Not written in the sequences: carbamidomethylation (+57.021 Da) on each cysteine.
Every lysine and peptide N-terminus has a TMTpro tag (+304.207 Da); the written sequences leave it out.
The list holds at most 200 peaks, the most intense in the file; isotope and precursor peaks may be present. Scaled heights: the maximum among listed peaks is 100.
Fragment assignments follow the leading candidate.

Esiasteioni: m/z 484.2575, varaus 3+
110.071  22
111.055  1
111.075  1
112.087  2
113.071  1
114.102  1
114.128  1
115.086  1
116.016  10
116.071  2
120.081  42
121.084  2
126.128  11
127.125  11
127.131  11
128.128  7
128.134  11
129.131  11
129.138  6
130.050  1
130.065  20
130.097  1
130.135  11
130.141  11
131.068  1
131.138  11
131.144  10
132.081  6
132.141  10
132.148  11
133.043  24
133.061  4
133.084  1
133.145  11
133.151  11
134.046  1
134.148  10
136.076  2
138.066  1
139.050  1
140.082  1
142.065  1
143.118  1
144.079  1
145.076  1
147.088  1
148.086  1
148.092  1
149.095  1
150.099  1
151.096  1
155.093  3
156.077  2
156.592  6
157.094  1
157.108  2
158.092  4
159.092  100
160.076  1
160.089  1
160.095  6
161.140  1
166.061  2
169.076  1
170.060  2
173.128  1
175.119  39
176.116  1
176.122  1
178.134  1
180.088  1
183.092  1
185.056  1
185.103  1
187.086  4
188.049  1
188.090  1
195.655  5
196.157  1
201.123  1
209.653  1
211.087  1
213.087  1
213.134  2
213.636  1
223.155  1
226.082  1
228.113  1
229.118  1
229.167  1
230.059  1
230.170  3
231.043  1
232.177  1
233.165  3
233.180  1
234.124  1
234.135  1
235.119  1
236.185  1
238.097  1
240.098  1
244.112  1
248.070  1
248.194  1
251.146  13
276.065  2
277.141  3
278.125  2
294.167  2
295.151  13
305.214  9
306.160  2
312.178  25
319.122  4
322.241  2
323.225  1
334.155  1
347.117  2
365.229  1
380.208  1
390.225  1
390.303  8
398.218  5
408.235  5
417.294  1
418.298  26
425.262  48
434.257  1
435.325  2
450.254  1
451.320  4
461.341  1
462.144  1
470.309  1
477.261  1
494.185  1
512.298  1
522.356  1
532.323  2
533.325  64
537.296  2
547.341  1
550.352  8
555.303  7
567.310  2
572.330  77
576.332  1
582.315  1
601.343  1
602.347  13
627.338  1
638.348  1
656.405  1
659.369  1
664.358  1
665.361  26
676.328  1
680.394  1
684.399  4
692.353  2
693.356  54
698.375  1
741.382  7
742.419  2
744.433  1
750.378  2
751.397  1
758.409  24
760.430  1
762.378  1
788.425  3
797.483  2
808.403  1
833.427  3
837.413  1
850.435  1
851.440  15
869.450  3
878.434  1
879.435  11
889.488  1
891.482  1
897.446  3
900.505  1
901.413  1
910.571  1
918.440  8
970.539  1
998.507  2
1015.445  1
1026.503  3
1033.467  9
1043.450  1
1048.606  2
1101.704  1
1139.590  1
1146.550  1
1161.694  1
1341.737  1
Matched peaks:
| m/z | ion |
|---|---|
| 175.119 | y1 +R |
| 312.178 | y2 +H |
| 156.592 | y2++ |
| 425.262 | y3 +L |
| 213.134 | y3++ |
| 572.330 | y4 +F |
| 758.409 | y5 +W |
| 918.440 | y6 +C |
| 1033.467 | y7 +D |
| 418.298 | b1 +I |
| 533.325 | b2 +D |
| 693.356 | b3 +C |
| 879.435 | b4 +W |
| 1026.503 | b5 +F |
| 1139.590 | b6 +L |
| 157.108 | y1-H2O |
| 158.092 | y1-NH3 |
| 294.167 | y2-H2O |
| 295.151 | y2-NH3 |
| 408.235 | y3-NH3 |
| 555.303 | y4-NH3 |
| 741.382 | y5-NH3 |
| 901.413 | y6-NH3 |
| 390.303 | a1 |
| 665.361 | a3 |
| 851.440 | a4 |
| 998.507 | a5 |
| 248.070 | int(DC-CO) |
| 276.065 | int(DC) |
| 306.160 | int(WF-CO) |
| 319.122 | int(CW-CO) |
| 334.155 | int(WF) |
| 347.117 | int(CW) |
| 398.218 | int(FLH) |
| 462.144 | int(DCW) |
| 494.185 | int(CWF) |
| 110.071 | immonium H |
| 112.087 | immonium R-NH3 |
| 120.081 | immonium F |
| 133.043 | immonium C(cam) |
| 159.092 | immonium W |
| 305.214 | whole tag |
| 126.128 | reporter |
| 127.125 | reporter |
| 127.131 | reporter |
| 128.128 | reporter |
| 128.134 | reporter |
| 129.131 | reporter |
| 129.138 | reporter |
| 130.135 | reporter |
| 130.141 | reporter |
| 131.138 | reporter |
| 131.144 | reporter |
| 132.141 | reporter |
| 132.148 | reporter |
| 133.145 | reporter |
| 133.151 | reporter |
| 134.148 | reporter |
| 111.075 | immonium H 13C |
| 121.084 | immonium F 13C |
| 157.094 | y2++ 13C |
| 160.095 | immonium W 13C |
| 176.122 | y1 13C |
| 213.636 | y3++ 13C |
Interpretation: IDCWFLHR
Posterior probability: 99%
Molecular formula: C61[13C]7H100N16[15N]2O15S | Calculated monoisotopic mass: 1449.7512 Da | Intensity explained: 80% | Cleavages seen: 7 of 7 | Protein: Multifunctional protein CAD (Cad, A0A8I5ZMM2) | Order not fixed by the main ion series: none

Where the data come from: Sample origin: Rattus norvegicus. Sample conditions: material: hippocampus; time: young adult (8 weeks old at start); tmt mix: ethanol gavage and water gavage rats; fraction: 15. Digest: trypsin. Spectra were acquired on Q Exactive HF.